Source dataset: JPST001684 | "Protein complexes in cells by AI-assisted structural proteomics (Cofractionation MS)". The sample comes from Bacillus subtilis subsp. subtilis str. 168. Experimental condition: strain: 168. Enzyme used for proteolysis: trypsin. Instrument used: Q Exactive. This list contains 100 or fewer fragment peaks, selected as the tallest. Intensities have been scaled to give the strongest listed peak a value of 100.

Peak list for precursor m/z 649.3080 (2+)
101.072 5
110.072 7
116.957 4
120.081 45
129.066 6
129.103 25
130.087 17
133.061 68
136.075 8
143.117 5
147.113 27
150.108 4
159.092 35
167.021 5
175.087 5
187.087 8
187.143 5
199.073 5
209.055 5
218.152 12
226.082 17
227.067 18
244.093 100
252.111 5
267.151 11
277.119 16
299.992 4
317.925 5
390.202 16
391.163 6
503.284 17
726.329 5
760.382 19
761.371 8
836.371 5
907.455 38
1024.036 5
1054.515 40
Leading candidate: QDFNLSSDLMK - 65%
Assignments: {"101.072": "a1", "120.081": "immonium F", "129.103": "y1-H2O", "130.087": "y1-NH3", "147.113": "y1", "226.082": "b2-H2O", "227.067": "b2-NH3", "244.093": "b2", "391.163": "b3", "907.455": "y8", "1054.515": "y9"}